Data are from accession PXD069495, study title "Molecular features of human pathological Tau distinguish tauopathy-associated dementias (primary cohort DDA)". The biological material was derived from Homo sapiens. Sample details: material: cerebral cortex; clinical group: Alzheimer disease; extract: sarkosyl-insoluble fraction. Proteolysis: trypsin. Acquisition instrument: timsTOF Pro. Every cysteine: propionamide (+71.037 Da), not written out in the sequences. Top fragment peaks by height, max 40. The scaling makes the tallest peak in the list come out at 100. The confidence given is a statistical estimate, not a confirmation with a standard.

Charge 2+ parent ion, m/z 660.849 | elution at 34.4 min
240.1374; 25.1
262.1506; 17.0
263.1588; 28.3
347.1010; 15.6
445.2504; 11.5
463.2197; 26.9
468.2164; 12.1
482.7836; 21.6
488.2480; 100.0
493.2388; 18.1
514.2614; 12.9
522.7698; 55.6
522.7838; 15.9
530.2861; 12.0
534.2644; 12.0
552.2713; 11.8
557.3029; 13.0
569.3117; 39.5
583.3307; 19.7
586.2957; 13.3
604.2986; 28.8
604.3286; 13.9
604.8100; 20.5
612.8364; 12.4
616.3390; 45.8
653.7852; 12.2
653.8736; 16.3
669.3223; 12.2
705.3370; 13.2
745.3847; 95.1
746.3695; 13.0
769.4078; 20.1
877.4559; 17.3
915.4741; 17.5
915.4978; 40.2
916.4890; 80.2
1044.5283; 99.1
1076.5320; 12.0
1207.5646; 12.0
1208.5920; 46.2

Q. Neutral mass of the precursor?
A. 1319.683 Da. Working: subtract the proton mass 1.00728 from the m/z, then multiply by 2.

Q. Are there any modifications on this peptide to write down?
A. None.

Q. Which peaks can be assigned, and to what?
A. 262.15 y2 +SR; 488.25 y4 +PE; 616.34 y5 +K; 745.38 y6 +E; 915.50 y8 +GL; 1044.53 y9 +E; 522.77 y9^2+; 604.30 y10^2+ +Y; 463.22 b4; 705.34 b6 +LE; 514.26 y9-NH3^2+

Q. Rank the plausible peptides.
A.
  LYEGLEKPESR (confidence 0.99)

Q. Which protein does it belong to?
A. Plasma membrane calcium-transporting ATPase 1 (ATP2B1, P20020), residues 1128 to 1138; number of other genes with the same peptide: 1.

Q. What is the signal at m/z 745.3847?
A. m/z 745.3847 = y6; the last 6 residues (EKPESR), charge 1+.

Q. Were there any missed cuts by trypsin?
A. Zero.